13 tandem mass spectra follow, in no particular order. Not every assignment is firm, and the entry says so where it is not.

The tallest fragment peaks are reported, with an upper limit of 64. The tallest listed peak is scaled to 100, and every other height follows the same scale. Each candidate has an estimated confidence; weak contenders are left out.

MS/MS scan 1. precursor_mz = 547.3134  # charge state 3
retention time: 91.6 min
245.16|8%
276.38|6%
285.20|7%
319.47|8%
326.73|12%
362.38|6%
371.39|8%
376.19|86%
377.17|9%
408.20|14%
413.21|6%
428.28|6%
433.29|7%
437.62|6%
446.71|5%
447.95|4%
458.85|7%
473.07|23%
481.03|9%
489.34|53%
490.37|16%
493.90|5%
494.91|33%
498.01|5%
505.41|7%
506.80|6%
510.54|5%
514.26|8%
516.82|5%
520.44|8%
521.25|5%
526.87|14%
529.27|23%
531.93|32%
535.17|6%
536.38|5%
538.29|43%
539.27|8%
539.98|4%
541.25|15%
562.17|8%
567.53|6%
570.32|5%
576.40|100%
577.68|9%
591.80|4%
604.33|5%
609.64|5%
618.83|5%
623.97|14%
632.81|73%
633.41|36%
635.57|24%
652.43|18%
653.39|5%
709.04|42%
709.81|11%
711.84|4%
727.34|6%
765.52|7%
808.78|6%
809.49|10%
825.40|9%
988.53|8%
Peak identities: 326.73 -> y3^2, 376.19 -> y1, 377.17 -> y1 M+1, 408.20 -> y4^2, 413.21 -> b7^2, 473.07 -> y5^2, 489.34 -> y2, 490.37 -> y2 M+1, 494.91 -> b8^2, 520.44 -> y6-18^2, 529.27 -> y6^2, 541.25 -> parent-18^3, 576.40 -> b9^2, 623.97 -> b10-18^2, 632.81 -> b10^2, 652.43 -> y3, 653.39 -> y3 M+1, 825.40 -> b7, 988.53 -> b8
Ranked matches:
#1 SRPELLEYYIK[TMT6plex] (almost certain)
PTMs: a TMT 6/10/11-plex tag on K11
Error: -0.0 ppm
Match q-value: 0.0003

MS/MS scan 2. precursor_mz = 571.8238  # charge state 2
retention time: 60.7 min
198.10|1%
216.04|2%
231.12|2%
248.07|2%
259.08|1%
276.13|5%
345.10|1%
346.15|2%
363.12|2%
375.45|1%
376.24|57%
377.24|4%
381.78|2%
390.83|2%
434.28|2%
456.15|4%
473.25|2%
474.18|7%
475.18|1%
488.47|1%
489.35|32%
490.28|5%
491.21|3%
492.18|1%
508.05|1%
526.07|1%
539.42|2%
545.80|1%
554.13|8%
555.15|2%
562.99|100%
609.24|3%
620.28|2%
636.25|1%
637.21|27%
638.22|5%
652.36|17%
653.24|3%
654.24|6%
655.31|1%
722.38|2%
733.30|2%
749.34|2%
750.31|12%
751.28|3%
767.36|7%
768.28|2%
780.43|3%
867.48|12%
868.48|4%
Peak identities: 248.07 -> a2, 276.13 -> b2, 363.12 -> b3, 376.24 -> y1, 377.24 -> y1 M+1, 390.83 -> y4^2, 434.28 -> y5^2, 473.25 -> b4-18, 474.18 -> b4-17, 475.18 -> b4-17 M+1, 489.35 -> y2, 490.28 -> y2 M+1, 491.21 -> b4, 492.18 -> b4 M+1, 562.99 -> parent-18^2, 637.21 -> b5-17, 638.22 -> b5-17 M+1, 652.36 -> y3, 653.24 -> y3 M+1, 654.24 -> b5, 655.31 -> b5 M+1, 749.34 -> b6-18, 750.31 -> b6-17, 751.28 -> b6-17 M+1, 767.36 -> b6, 768.28 -> b6 M+1, 780.43 -> y4, 867.48 -> y5, 868.48 -> y5 M+1
Ranked matches:
#1 QFSQYIK[TMT6plex] (almost certain)
PTMs: a TMT 6/10/11-plex tag on K7
Error: -0.4 ppm
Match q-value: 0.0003

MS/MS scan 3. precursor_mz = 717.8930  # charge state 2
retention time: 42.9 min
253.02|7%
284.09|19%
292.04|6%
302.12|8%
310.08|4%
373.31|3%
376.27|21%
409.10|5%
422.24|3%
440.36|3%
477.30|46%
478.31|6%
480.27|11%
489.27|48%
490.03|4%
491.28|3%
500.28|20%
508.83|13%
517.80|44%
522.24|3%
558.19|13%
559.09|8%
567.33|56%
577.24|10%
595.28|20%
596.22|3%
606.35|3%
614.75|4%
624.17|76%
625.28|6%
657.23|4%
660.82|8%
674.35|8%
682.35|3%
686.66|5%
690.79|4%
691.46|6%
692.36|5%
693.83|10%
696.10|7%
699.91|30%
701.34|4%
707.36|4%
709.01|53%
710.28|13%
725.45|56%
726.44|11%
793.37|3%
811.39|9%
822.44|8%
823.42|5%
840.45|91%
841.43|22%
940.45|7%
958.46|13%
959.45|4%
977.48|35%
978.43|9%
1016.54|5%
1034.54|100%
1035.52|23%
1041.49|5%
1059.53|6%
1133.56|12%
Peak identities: 284.09 -> b3-18, 302.12 -> b3, 373.31 -> a4, 376.27 -> y1, 440.36 -> b5-18, 477.30 -> y2, 478.31 -> y2 M+1, 489.27 -> y6^2, 508.83 -> y7-18^2, 517.80 -> y7^2, 567.33 -> y8^2, 577.24 -> b6-18, 595.28 -> b6, 596.22 -> b6 M+1, 606.35 -> y3-18, 624.17 -> y9^2, 674.35 -> y10^2, 682.35 -> a7, 707.36 -> y4-18, 709.01 -> parent-18^2, 710.28 -> b7, 725.45 -> y4, 726.44 -> y4 M+1, 793.37 -> b8-18, 811.39 -> b8, 822.44 -> y5-18, 840.45 -> y5, 841.43 -> y5 M+1, 940.45 -> b9-18, 958.46 -> b9, 977.48 -> y6, 978.43 -> y6 M+1, 1016.54 -> y7-18, 1034.54 -> y7, 1035.52 -> y7 M+1, 1041.49 -> b10-18, 1059.53 -> b10, 1133.56 -> y8
Ranked matches:
#1 STLVGHDTFTK[TMT6plex] (almost certain)
PTMs: a TMT 6/10/11-plex tag on K11
Error: -0.2 ppm
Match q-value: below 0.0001

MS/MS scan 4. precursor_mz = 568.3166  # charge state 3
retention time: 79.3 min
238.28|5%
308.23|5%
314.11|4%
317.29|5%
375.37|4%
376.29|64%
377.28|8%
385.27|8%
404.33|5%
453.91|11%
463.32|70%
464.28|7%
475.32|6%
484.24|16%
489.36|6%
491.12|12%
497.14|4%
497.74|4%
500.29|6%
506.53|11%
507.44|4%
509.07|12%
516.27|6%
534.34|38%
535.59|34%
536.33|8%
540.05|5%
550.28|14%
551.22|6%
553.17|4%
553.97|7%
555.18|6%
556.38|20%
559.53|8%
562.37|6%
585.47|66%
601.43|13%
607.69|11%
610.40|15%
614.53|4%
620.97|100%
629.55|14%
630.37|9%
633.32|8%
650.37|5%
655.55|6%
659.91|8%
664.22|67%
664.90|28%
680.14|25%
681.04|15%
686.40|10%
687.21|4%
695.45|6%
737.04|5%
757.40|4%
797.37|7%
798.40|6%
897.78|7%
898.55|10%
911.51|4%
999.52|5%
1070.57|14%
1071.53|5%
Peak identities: 314.11 -> b3, 317.29 -> y4^2, 376.29 -> y1, 377.28 -> y1 M+1, 385.27 -> b4, 463.32 -> y2, 484.24 -> b5, 500.29 -> b10^2, 516.27 -> y3-18, 534.34 -> y3, 535.59 -> b11^2, 585.47 -> b12^2, 601.43 -> y10-18^2, 610.40 -> y10^2, 620.97 -> b13^2, 633.32 -> y4, 659.91 -> y11^2, 664.22 -> b14^2, 686.40 -> y12-18^2 or y5-18, 695.45 -> y12^2, 999.52 -> b10, 1070.57 -> b11, 1071.53 -> b11 M+1
Ranked matches:
#1 VDVAVNC[Carbamidomethyl]AGIAVASK[TMT6plex] (almost certain)
PTMs: carbamidomethylation on C7 and a TMT 6/10/11-plex tag on K15
Error: -0.4 ppm
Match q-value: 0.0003

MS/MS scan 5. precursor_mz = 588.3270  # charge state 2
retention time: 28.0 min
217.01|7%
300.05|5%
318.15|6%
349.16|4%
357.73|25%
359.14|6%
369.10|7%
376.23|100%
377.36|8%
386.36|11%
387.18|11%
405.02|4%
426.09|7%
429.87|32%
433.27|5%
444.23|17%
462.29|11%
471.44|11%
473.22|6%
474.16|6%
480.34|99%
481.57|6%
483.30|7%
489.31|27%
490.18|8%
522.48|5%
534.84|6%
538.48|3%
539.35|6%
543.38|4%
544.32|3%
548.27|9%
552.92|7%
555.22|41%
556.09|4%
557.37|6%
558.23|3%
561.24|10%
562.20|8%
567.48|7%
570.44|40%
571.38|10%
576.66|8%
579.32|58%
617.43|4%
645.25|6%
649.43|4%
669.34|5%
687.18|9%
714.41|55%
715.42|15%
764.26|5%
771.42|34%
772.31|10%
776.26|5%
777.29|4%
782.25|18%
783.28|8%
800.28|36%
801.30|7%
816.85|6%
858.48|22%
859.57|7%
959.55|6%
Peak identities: 217.01 -> b2, 300.05 -> b3-18, 318.15 -> b3, 357.73 -> y4^2, 359.14 -> y1-17, 376.23 -> y1, 377.36 -> y1 M+1, 386.36 -> y5^2, 387.18 -> b4-18, 405.02 -> b4, 429.87 -> y6^2, 471.44 -> y7-18^2 or y2-18, 480.34 -> y7^2, 489.31 -> y2, 490.18 -> y2 M+1, 579.32 -> parent-18^2, 617.43 -> y3, 669.34 -> b7-18, 687.18 -> b7, 714.41 -> y4, 715.42 -> y4 M+1, 771.42 -> y5, 772.31 -> y5 M+1, 782.25 -> b8-18, 800.28 -> b8, 801.30 -> b8 M+1, 858.48 -> y6, 859.57 -> y6 M+1, 959.55 -> y7
Ranked matches:
#1 SETSGPQIK[TMT6plex] (almost certain)
PTMs: a TMT 6/10/11-plex tag on K9
Error: -0.2 ppm
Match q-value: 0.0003

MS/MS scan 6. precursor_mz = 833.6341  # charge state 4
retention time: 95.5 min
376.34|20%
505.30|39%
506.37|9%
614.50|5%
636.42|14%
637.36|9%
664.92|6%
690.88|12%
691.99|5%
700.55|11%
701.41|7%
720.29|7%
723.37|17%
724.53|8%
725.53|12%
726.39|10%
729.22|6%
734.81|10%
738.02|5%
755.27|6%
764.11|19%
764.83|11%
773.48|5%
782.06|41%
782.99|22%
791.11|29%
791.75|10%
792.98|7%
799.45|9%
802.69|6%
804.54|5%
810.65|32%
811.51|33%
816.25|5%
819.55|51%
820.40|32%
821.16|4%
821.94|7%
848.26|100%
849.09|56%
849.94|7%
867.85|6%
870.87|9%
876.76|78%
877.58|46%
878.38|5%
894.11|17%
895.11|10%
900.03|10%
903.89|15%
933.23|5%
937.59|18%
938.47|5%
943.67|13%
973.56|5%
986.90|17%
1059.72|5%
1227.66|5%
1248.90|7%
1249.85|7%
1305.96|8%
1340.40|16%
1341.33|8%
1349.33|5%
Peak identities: 376.34 -> y1, 505.30 -> y2, 506.37 -> y2 M+1, 636.42 -> y3, 690.88 -> b12^2, 723.37 -> y4, 724.53 -> y4 M+1, 764.11 -> y11^2, 782.06 -> b14-18^2, 791.11 -> b14^2, 799.45 -> y12^2, 819.55 -> b15^2, 848.26 -> y13^2, 876.76 -> y14^2, 933.23 -> y15^2, 986.90 -> b19-17^2 or b19-18^2, 1059.72 -> b20^2
Ranked matches:
#1 NSM[Oxidation]HVDMADEAYSIGPAPSQQSYLSMEK[TMT6plex] (about even)
#2 NSMHVDM[Oxidation]ADEAYSIGPAPSQQSYLSMEK[TMT6plex] (about even)
The doubt is over which residue is modified.

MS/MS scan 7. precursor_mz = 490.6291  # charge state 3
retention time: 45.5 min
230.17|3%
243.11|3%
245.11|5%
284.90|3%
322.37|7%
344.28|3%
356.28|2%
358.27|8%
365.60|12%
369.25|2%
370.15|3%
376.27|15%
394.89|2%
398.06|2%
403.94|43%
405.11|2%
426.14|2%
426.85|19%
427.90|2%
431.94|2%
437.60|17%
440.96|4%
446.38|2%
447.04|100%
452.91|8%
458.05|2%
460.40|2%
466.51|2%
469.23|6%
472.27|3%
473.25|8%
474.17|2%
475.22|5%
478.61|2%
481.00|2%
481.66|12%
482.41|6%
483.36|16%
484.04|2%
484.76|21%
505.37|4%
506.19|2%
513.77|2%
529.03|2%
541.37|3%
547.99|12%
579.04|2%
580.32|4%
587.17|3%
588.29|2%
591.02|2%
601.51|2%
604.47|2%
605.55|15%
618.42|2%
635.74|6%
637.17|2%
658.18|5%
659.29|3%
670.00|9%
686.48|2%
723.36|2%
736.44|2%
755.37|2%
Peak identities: 358.27 -> b1 or y3-18, 376.27 -> y3, 403.94 -> b6^3, 426.85 -> b3^2, 447.04 -> b7^3, 483.36 -> b4^2, 484.76 -> parent-18^3, 505.37 -> y4, 506.19 -> y4 M+1, 547.99 -> b5^2 or y7-18^2, 605.55 -> b6^2, 618.42 -> y5, 670.00 -> b7^2, 755.37 -> y6
Ranked matches:
#1 [TMT6plex]-KK[TMT6plex]HLEDEL (more likely than not)
#2 K[TMT6plex]K[TMT6plex]HLEDEL (less likely)
The doubt is over which residue is modified.

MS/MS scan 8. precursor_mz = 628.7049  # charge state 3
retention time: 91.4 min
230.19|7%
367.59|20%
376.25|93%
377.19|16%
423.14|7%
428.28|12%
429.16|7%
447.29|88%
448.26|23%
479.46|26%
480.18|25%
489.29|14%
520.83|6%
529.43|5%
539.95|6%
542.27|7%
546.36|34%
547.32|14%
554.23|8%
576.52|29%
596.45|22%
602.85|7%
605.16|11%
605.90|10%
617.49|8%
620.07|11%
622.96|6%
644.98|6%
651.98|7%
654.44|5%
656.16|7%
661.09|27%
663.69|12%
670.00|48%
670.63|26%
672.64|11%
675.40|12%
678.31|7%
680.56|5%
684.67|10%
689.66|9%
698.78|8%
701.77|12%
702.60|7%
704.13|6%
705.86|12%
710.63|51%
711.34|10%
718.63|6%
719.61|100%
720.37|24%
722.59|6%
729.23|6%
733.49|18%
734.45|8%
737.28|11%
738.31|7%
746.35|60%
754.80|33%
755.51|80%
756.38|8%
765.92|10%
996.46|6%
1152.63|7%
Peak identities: 376.25 -> y1, 377.19 -> y1 M+1, 447.29 -> y2, 448.26 -> y2 M+1, 539.95 -> b11-18^2, 546.36 -> y3, 547.32 -> y3 M+1, 596.45 -> b12-18^2, 605.16 -> b12^2, 622.96 -> parent-18^3, 661.09 -> b13-18^2, 670.00 -> b13^2, 675.40 -> y4, 710.63 -> b14-18^2, 719.61 -> b14^2, 754.80 -> b15^2
Ranked matches:
#1 TVVSHSLTTLGLEVAK[TMT6plex] (more likely than not)

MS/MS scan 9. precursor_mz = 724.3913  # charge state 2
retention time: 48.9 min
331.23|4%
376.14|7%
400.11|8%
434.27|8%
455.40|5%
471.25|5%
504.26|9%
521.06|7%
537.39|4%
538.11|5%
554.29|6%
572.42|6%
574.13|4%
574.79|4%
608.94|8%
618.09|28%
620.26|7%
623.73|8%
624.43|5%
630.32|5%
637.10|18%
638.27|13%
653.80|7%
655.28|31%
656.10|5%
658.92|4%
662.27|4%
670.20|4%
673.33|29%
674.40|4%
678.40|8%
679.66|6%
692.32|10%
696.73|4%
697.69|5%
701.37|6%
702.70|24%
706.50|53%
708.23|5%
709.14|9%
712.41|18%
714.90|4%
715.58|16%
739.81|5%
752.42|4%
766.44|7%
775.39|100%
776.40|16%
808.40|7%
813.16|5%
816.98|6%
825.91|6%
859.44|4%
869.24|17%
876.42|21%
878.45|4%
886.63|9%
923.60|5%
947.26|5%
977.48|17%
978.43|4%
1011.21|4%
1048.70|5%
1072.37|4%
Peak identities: 376.14 -> y1, 400.11 -> b3, 471.25 -> b4, 504.26 -> y2, 554.29 -> b5-18, 618.09 -> y9^2, 655.28 -> b6-18, 656.10 -> b6-18 M+1, 673.33 -> b6, 674.40 -> b6 M+1, 678.40 -> y4, 715.58 -> parent-18^2, 775.39 -> y5, 776.40 -> y5 M+1, 859.44 -> y6-17, 876.42 -> y6, 977.48 -> y7, 978.43 -> y7 M+1, 1072.37 -> b10
Ranked matches:
#1 VNWATTPSSQK[TMT6plex] (almost certain)
PTMs: a TMT 6/10/11-plex tag on K11
Error: +0.7 ppm
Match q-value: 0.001

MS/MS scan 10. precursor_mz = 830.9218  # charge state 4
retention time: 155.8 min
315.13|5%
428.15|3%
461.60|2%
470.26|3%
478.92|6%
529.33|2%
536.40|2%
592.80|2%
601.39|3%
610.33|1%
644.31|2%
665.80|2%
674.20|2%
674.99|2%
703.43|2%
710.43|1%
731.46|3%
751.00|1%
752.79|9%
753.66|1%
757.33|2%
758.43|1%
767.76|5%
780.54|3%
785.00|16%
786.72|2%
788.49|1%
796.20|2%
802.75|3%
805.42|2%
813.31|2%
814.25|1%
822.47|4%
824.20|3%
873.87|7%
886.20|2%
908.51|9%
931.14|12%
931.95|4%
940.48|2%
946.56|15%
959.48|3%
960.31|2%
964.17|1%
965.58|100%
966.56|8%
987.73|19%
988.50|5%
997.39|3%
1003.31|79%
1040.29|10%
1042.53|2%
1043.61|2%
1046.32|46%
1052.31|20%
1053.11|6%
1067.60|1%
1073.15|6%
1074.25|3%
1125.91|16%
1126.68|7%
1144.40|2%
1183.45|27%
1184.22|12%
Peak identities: 315.13 -> b3, 428.15 -> b4, 478.92 -> b7^2, 536.40 -> b8^2, 822.47 -> y6-17, 824.20 -> y13^2, 908.51 -> y20^3, 931.14 -> y15^2, 946.56 -> y21^3, 965.58 -> y22^3, 987.73 -> y16^2, 1003.31 -> y23^3, 1040.29 -> y24-18^3 or y24-17^3, 1046.32 -> y24^3, 1052.31 -> y17^2, 1125.91 -> y18^2, 1183.45 -> y19^2
Ranked matches:
#1 NAEIGNK[TMT6plex]DFELDVLEEAYTTEHWLVR (almost certain)
PTMs: a TMT 6/10/11-plex tag on K7
Error: +0.5 ppm
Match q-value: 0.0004

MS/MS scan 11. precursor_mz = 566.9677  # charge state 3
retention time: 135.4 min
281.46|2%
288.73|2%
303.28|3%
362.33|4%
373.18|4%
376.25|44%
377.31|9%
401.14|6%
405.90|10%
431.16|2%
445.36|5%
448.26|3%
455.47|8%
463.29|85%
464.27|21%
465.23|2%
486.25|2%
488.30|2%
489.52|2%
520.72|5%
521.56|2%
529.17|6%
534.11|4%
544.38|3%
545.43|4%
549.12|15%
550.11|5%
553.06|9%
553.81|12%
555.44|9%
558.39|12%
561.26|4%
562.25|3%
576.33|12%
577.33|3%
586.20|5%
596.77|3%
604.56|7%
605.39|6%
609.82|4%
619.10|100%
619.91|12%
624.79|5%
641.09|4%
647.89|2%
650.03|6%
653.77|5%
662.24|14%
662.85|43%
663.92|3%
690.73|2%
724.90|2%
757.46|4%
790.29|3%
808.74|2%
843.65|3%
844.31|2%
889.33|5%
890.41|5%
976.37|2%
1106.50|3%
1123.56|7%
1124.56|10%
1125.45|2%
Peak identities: 376.25 -> y1, 377.31 -> y1 M+1, 401.14 -> b4, 405.90 -> y5^2, 463.29 -> y2, 464.27 -> y2 M+1, 529.17 -> b5, 558.39 -> y3-18, 576.33 -> y3, 577.33 -> y3 M+1, 619.10 -> b11^2, 650.03 -> y9^2, 662.24 -> b12^2, 790.29 -> b7, 889.33 -> b8, 976.37 -> b9, 1106.50 -> b10-17, 1123.56 -> b10
Ranked matches:
#1 DADVQNFVSFISK[TMT6plex] (almost certain)
PTMs: a TMT 6/10/11-plex tag on K13
Error: -0.9 ppm
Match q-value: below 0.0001

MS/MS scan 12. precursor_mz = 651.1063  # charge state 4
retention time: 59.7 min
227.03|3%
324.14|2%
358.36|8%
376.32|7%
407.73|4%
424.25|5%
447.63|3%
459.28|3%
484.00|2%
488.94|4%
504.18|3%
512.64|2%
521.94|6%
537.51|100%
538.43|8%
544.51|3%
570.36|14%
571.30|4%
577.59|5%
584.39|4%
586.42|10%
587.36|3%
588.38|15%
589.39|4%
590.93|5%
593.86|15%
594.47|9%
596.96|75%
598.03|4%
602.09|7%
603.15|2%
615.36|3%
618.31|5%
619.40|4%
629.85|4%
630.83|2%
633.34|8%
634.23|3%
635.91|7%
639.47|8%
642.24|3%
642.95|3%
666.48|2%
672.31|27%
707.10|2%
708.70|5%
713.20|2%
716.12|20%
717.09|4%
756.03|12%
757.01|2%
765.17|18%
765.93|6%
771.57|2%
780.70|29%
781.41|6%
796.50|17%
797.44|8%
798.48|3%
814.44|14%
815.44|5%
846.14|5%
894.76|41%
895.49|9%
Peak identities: 376.32 -> y1, 537.51 -> y5^2, 570.36 -> b3-18, 586.42 -> b8^2, 588.38 -> b3, 589.39 -> b3 M+1, 593.86 -> y6^2, 596.96 -> y11^3, 672.31 -> y13^3, 716.12 -> y8^2, 756.03 -> b11-18^2, 765.17 -> b11^2, 780.70 -> y9^2, 796.50 -> b5-18, 814.44 -> b5, 815.44 -> b5 M+1, 846.14 -> y10^2, 894.76 -> y11^2
Ranked matches:
#1 ETK[TMT6plex]PEPMEEDLPENK[TMT6plex]K[TMT6plex] (almost certain)
PTMs: a TMT 6/10/11-plex tag on K3, a TMT 6/10/11-plex tag on K15 and a TMT 6/10/11-plex tag on K16
Error: -0.6 ppm
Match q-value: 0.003

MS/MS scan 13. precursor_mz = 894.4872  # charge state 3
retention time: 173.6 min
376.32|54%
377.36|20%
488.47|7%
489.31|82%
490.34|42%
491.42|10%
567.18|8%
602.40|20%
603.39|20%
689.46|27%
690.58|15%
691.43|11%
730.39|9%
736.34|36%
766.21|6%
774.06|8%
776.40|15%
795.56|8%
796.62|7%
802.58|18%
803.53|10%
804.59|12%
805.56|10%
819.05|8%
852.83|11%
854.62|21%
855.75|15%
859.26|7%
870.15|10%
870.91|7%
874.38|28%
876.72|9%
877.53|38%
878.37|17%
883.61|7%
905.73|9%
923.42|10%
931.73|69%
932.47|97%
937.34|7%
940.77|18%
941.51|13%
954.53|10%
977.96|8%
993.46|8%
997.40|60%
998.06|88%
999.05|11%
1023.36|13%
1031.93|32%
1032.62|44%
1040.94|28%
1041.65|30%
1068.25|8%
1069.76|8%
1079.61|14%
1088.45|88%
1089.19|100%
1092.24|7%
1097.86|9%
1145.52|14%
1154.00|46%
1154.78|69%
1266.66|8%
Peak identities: 376.32 -> y1, 489.31 -> y2, 602.40 -> y3, 689.46 -> y4, 690.58 -> y4 M+1, 802.58 -> y5, 803.53 -> y5 M+1, 854.62 -> b18^2, 931.73 -> b20-18^2, 937.34 -> b10, 940.77 -> b20^2, 954.53 -> y16^2, 997.40 -> b21^2, 1040.94 -> y18^2 or b22^2, 1154.00 -> b24^2
Ranked matches:
#1 AVSDASAGDYGSAIETLVTAISLIK[TMT6plex] (highly likely)
PTMs: a TMT 6/10/11-plex tag on K25
Error: +0.9 ppm
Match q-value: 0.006

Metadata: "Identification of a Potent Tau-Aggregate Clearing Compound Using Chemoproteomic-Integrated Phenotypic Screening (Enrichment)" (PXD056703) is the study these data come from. Sample origin: Homo sapiens. Live SH-SY5Y cells treated with probe (5 µM) ± competitor (25 µM) 30 min; lysis, CuAAC click to biotin-azide, MeOH/CHCl3 precipitation, reduction/alkylation, streptavidin enrichment, on-bead trypsin digestion, TMT labelling, fractionation; Orbitrap Fusion Lumos. The sample: strain: SH-SY5Y; material: cell lysate; extract: streptavidin enrichment of probe-labelled proteins. For digestion, trypsin was used. Which instrument and fragmentation? Orbitrap Fusion Lumos and CID. Expect fragment mass errors of up to 0.5 m/z.